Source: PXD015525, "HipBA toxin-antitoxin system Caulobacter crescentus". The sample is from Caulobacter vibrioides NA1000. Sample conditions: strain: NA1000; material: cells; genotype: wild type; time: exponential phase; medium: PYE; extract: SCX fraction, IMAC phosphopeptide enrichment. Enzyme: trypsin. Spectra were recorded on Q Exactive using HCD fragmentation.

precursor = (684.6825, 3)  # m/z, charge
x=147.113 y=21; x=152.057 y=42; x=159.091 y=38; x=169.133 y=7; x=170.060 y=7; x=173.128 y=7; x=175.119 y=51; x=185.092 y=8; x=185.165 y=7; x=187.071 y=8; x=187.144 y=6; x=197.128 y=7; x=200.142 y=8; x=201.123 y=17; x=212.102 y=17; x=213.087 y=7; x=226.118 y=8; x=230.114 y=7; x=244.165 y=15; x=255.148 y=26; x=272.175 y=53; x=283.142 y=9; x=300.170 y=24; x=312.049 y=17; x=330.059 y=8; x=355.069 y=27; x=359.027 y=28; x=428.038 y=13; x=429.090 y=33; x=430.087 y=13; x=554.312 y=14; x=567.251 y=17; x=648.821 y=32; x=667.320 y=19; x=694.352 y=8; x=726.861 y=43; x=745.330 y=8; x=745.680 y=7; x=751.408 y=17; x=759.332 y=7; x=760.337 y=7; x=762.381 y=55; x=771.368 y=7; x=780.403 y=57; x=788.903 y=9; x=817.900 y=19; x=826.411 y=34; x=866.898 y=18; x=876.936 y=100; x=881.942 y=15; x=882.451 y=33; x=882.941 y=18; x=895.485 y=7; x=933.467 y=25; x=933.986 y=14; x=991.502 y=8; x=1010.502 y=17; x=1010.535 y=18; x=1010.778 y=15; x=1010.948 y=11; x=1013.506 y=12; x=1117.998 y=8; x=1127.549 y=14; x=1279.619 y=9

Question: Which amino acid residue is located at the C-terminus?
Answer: R (arginine).

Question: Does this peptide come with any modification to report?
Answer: No, none.

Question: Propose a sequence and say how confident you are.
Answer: WLTQAGVPVVRYDYNDR, firm, 99%

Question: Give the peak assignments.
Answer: 175.12 = y1+ +R, 567.25 = y4+ +YND, 648.82 = y10++, 726.86 = y12++ +GV, 762.38 = y13++ +A, 826.41 = y14++ +Q, 876.94 = y15++ +T, 933.47 = y16++ +L, 300.17 = b2+ +WL, 881.94 = b15++, 1279.62 = y10-NH3+, 817.90 = y14-NH3++, 272.18 = a2+, 169.13 = internal-VP-CO, 197.13 = internal-VP, 212.10 = internal-TQ-H2O, 230.11 = internal-TQ, 159.09 = imm. W

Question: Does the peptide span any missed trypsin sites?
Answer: missed=1; after R11.

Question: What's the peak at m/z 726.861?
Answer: Ion y12++ is the peak at m/z 726.861: the last 12 residues (GVPVVRYDYNDR), charge 2+.